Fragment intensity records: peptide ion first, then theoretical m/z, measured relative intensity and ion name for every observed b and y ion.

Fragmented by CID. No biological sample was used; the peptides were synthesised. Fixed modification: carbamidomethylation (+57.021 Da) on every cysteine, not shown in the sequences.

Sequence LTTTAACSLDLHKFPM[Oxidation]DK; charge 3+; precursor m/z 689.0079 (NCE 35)
[205.0912, 1] y_3^2
[215.1390, 8] b_2
[262.1397, 2] y_2
[316.1867, 2] b_3
[327.1518, 1] y_5^2
[409.1751, 1] y_3
[417.2344, 4] b_4
[459.7287, 4] y_7^2
[488.2715, 9] b_5
[506.2279, 15] y_4
[516.2708, 19] y_8^2
[559.3086, 7] b_6
[573.7842, 8] y_9^2
[630.3263, 9] y_10^2
[642.8163, 9] b_12^2
[653.2963, 45] y_5
[673.8423, 19] y_11^2
[706.8638, 2] b_13^2
[719.3392, 2] b_7
[753.8576, 39] y_12^2
[780.3979, 10] b_14^2
[781.3913, 14] y_6
[789.3762, 100] y_13^2
[806.3713, 7] b_8
[824.8947, 82] y_14^2
[828.9243, 3] b_15^2
[902.4420, 15] b_16^2
[918.4502, 12] y_7
[919.4553, 6] b_9
[959.9555, 7] b_17^2
[1031.5343, 2] y_8
[1034.4823, 4] b_10
[1147.5664, 2] b_11
[1284.6252, 1] b_12
[1346.6772, 1] y_11
[1412.7202, 1] b_13
[1506.7080, 1] y_12

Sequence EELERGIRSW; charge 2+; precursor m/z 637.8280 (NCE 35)
[205.0972, 8] y_1
[259.0925, 3] b_2
[292.1292, 9] y_2
[329.1638, 1] b_5^2
[372.1765, 3] b_3
[387.7221, 46] y_6^2
[414.2165, 2] b_7^2
[448.2303, 13] y_3
[452.2434, 5] y_7^2
[492.2671, 39] b_8^2
[501.2191, 14] b_4
[508.7854, 69] y_8^2
[535.7831, 100] b_9^2
[561.3143, 5] y_4
[573.3067, 46] y_9^2
[618.3358, 34] y_5
[657.3203, 7] b_5
[714.3417, 8] b_6
[774.4370, 3] y_6
[827.4258, 8] b_7
[903.4796, 1] y_7
[983.5269, 2] b_8
[1070.5588, 5] b_9

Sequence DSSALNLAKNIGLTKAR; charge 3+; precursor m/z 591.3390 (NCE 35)
[175.1190, 4] y_1
[203.0663, 5] b_2
[238.1530, 3] y_4^2
[246.1561, 5] y_2
[290.0983, 1] b_3
[294.6950, 4] y_5^2
[323.2057, 12] y_6^2
[361.1354, 6] b_4
[374.2510, 11] y_3
[379.7478, 3] y_7^2
[436.7693, 6] y_8^2
[450.7429, 1] b_9^2
[474.2195, 8] b_5
[475.2987, 38] y_4
[500.8167, 13] y_9^2
[507.7644, 11] b_10^2
[536.3353, 21] y_10^2
[564.3064, 7] b_11^2
[588.2624, 1] b_6
[588.3828, 1] y_5
[645.4042, 95] y_6
[649.8988, 91] y_12^2
[699.8830, 3] b_14^2
[701.3464, 6] b_7
[706.4408, 77] y_13^2
[741.9594, 54] y_14^2
[758.4883, 7] y_7
[763.9305, 1] b_15^2
[772.3835, 4] b_8
[785.4754, 100] y_15^2
[799.4490, 3] b_16^2
[828.9914, 2] y_16^2
[872.5312, 8] y_8
[900.4785, 5] b_9
[1000.6262, 1] y_9
[1014.5214, 19] b_10
[1071.6633, 2] y_10
[1127.6055, 3] b_11
[1184.6270, 4] b_12
[1184.7473, 4] y_11
[1297.7111, 1] b_13
[1298.7903, 1] y_12
[1398.7587, 1] b_14

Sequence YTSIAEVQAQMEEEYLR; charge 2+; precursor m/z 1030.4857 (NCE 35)
[288.2030, 1] y_2
[451.2664, 12] y_3
[465.2344, 3] b_4
[536.2715, 3] b_5
[580.3090, 13] y_4
[584.7688, 2] y_9^2
[665.3141, 7] b_6
[698.3323, 1] y_11^2
[709.3515, 19] y_5
[762.8536, 1] y_12^2
[764.3825, 13] b_7
[798.3721, 5] y_13^2
[838.3941, 23] y_6
[854.9142, 10] y_14^2
[892.4411, 10] b_8
[898.4302, 9] y_15^2
[948.9540, 4] y_16^2
[963.4782, 11] b_9
[969.4346, 41] y_7
[1091.5367, 8] b_10
[1097.4932, 40] y_8
[1168.5303, 75] y_9
[1222.5773, 7] b_11
[1296.5889, 100] y_10
[1351.6199, 7] b_12
[1395.6573, 40] y_11
[1480.6625, 5] b_13
[1524.6998, 30] y_12
[1595.7369, 23] y_13
[1609.7051, 7] b_14
[1708.8210, 2] y_14
[1772.7683, 2] b_15
[1795.8531, 1] y_15
[1885.8524, 3] b_16

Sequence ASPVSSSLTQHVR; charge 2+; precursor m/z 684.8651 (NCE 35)
[256.1292, 1] b_3
[274.1874, 3] y_2
[355.1976, 5] b_4
[377.2219, 1] y_6^2
[411.2463, 8] y_3
[420.7379, 1] y_7^2
[442.2296, 1] b_5
[464.2540, 1] y_8^2
[507.7700, 8] y_9^2
[529.2617, 1] b_6
[539.3049, 8] y_4
[548.2751, 1] b_11^2
[557.3042, 1] y_10^2
[605.8306, 100] y_11^2
[616.2937, 1] b_7
[640.3525, 17] y_5
[649.3466, 8] y_12^2
[729.3777, 1] b_8
[753.4366, 6] y_6
[830.4254, 2] b_9
[840.4686, 9] y_7
[927.5007, 12] y_8
[958.4840, 2] b_10
[1014.5327, 22] y_9
[1095.5430, 3] b_11
[1113.6011, 2] y_10
[1194.6113, 4] b_12
[1210.6538, 2] y_11